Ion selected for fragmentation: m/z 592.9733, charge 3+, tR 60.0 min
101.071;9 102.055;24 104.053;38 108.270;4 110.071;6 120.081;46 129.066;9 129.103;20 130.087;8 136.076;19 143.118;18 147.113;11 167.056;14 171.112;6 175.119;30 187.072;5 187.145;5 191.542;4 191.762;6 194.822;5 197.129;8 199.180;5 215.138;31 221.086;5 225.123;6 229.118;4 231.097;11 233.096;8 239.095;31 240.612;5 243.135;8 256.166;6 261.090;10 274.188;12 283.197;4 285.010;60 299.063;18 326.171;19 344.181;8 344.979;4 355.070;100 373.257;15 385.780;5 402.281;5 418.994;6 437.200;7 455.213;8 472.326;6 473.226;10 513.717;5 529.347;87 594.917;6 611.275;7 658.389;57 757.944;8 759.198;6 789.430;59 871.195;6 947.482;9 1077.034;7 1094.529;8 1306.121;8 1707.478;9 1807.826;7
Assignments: 529.347 [y5], 789.430 [y7], 658.389 [y6], 104.053 [imm(M)], 215.138 [a2], 175.119 [y1], 102.055 [a1], 326.171 [b3-H2O], 373.257 [y3], 274.188 [y2], 231.097 [int. TE], 473.226 [b4], 261.090 [int. ME], 344.181 [b3], 455.213 [b4-H2O], 233.096 [int. ME-CO], 243.135 [b2], 256.166 [int. GVV], 472.326 [y4], 225.123 [b2-H2O], 187.072 [int. EG]
Peptide: ELTEIESSVMEGVVVR
Certainty: confident
Other candidates: none in contention
Modified residues: none
Chemical formula: C75H129N19O28S
Error: +0.3 ppm
Share of listed intensity explained: 46%
Backbone bonds with an ion: 10 of 15
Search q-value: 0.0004

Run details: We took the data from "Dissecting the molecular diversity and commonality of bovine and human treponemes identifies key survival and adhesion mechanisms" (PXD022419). Peptides were produced with trypsin as the protease. What were the spectra measured on? Q Exactive.